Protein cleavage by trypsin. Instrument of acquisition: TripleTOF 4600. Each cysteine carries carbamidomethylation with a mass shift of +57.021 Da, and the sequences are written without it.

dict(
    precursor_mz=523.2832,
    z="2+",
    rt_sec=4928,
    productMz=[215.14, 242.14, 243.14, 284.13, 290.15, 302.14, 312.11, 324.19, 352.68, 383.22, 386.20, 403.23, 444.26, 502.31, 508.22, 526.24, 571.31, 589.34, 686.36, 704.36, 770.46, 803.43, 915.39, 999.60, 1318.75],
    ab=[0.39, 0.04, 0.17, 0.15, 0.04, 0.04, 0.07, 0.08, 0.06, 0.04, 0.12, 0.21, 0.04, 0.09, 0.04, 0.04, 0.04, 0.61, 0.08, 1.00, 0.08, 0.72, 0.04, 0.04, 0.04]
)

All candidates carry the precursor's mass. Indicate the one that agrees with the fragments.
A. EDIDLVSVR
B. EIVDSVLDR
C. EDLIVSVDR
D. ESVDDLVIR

B, that is, EIVDSVLDR.

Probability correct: 0.99
Interpreted peaks: 215.14 a2 | 243.14 b2 | 290.15 y2 | 302.14 VDS internal | 324.19 b3-18 | 352.68 y6(2+) | 386.20 y3-17 | 403.23 y3 | 526.24 b5-18 | 571.31 y5-18 | 589.34 y5 | 686.36 y6-18 | 704.36 y6 | 803.43 y7